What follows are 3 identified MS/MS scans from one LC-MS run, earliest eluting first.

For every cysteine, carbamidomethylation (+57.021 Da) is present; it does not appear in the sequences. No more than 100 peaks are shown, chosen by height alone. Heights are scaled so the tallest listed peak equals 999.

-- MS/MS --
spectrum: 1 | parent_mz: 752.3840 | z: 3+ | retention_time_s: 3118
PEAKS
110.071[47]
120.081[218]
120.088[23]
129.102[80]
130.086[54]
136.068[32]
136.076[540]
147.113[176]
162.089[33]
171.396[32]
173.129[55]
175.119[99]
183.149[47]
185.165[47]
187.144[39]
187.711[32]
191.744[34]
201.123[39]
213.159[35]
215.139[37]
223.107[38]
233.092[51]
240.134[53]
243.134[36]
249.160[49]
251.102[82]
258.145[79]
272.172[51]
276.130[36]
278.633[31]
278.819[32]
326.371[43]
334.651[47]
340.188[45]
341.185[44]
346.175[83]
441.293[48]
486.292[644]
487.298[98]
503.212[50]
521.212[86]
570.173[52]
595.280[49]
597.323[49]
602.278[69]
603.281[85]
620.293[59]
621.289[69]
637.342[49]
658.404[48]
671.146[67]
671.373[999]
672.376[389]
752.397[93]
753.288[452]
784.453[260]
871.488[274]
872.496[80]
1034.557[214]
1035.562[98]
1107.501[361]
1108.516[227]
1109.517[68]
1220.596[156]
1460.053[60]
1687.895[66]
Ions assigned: 110.071 -> immonium H, 129.102 -> y1-H2O, 130.086 -> y1-NH3, 136.076 -> immonium Y, 147.113 -> y1, 173.129 -> SL-CO internal, 185.165 -> VI-CO internal, 201.123 -> SL internal, 213.159 -> VI internal, 215.139 -> LE-CO internal, 223.107 -> SY-CO internal, 233.092 -> SY-H2O internal, 243.134 -> LE internal, 251.102 -> SY internal, 258.145 -> y2-H2O, 340.188 -> PLE internal, 486.292 -> y4, 487.298 -> y4 isotope, 597.323 -> y5-NH3, 671.373 -> y6, 672.376 -> y6 isotope, 784.453 -> y7, 871.488 -> y8, 872.496 -> y8 isotope, 1034.557 -> y9, 1035.562 -> y9 isotope, 1107.501 -> b9, 1220.596 -> b10
Candidates: {"YTDHLQSYVIYSLGQPLEK picked at isotope +1": "strong"}

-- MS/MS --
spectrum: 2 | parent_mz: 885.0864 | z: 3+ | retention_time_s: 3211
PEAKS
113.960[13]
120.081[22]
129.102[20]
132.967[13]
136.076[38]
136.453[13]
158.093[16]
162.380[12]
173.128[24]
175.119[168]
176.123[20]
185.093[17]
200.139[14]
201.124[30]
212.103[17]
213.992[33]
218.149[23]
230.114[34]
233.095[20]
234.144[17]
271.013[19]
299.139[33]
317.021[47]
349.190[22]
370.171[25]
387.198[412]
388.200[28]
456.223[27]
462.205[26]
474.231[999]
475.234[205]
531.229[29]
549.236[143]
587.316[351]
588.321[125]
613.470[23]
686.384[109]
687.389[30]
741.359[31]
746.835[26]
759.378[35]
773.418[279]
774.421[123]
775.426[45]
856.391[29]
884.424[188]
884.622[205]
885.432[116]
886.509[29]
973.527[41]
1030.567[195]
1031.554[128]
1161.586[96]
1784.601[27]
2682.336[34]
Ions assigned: 158.093 -> y1-NH3, 173.128 -> SL-CO internal, 175.119 -> y1, 176.123 -> y1 isotope, 185.093 -> SP internal, 201.124 -> SL internal, 212.103 -> TQ-H2O internal, 230.114 -> TQ internal, 233.095 -> b2, 370.171 -> y3-NH3, 387.198 -> y3, 388.200 -> y3 isotope, 456.223 -> y4-H2O, 462.205 -> b4, 474.231 -> y4, 475.234 -> y4 isotope, 531.229 -> b5-H2O, 549.236 -> b5, 587.316 -> y5, 588.321 -> y5 isotope, 686.384 -> y6, 687.389 -> y6 isotope, 741.359 -> b7-H2O, 759.378 -> b7, 773.418 -> y7, 774.421 -> y7 isotope, 775.426 -> y7 2nd isotope, 856.391 -> b8-NH3, 973.527 -> y9, 1030.567 -> y10, 1161.586 -> y11
Candidates: {"MTTQSPLNQSSMNAMGSLSVLSPDR picked at isotope +1": "strong"}

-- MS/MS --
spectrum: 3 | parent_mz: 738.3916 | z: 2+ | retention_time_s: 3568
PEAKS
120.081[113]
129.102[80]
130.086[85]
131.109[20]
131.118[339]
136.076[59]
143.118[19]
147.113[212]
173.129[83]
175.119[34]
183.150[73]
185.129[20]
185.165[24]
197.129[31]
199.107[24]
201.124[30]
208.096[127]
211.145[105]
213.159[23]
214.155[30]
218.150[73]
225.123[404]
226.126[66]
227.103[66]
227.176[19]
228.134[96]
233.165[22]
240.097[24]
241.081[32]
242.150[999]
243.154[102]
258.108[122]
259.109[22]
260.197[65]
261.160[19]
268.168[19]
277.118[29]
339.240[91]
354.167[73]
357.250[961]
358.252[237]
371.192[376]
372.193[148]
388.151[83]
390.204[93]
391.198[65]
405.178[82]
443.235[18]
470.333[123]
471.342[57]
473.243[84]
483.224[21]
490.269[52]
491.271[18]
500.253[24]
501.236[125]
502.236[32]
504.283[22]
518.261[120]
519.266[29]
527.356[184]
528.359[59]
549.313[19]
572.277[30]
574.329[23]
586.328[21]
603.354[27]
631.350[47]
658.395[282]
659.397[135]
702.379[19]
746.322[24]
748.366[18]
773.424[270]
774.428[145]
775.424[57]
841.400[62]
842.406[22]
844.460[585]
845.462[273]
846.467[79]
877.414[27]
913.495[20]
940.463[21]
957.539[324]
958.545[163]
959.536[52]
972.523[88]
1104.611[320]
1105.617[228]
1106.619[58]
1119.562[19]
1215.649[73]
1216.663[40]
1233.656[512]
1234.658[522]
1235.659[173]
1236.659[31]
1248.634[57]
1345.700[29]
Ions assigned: 120.081 -> immonium F, 129.102 -> y1-H2O, 130.086 -> y1-NH3, 147.113 -> y1, 183.150 -> LP-CO internal, 185.129 -> LA internal, 211.145 -> LP internal, 214.155 -> a2, 225.123 -> b2-NH3, 226.126 -> b2-NH3 isotope, 233.165 -> FL-CO internal, 240.097 -> QE-H2O internal, 242.150 -> b2, 243.154 -> b2 isotope, 258.108 -> QE internal, 259.109 -> EF-H2O internal, 260.197 -> y2, 261.160 -> FL internal, 268.168 -> GLP internal, 277.118 -> EF internal, 339.240 -> y3-H2O, 354.167 -> b3-NH3, 357.250 -> y3, 358.252 -> y3 isotope, 371.192 -> b3, 372.193 -> EFL-H2O internal, 390.204 -> EFL internal, 405.178 -> QEF internal, 470.333 -> y4, 490.269 -> a4, 491.271 -> a4 isotope, 500.253 -> b4-H2O, 501.236 -> b4-NH3, 502.236 -> b4-NH3 isotope, 518.261 -> b4, 519.266 -> b4 isotope, 527.356 -> y5, 528.359 -> y5 isotope, 603.354 -> a5, 631.350 -> b5, 658.395 -> y6, 659.397 -> y6 isotope, 702.379 -> b6, 773.424 -> y7, 774.428 -> y7 isotope, 844.460 -> y8, 845.462 -> y8 isotope, 846.467 -> y8 2nd isotope, 957.539 -> y9, 958.545 -> y9 isotope, 1104.611 -> y10, 1105.617 -> y10 isotope, 1106.619 -> y10 2nd isotope, 1215.649 -> y11-H2O, 1216.663 -> y11-H2O isotope, 1233.656 -> y11, 1234.658 -> y11 isotope, 1235.659 -> y11 2nd isotope, 1236.659 -> y11 3rd isotope
Candidates: {"LQEFLADMGLPLK picked at isotope +1": "strong"}

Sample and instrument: The biological material was derived from Homo sapiens. The digestion used trypsin. Fragmentation was done with HCD.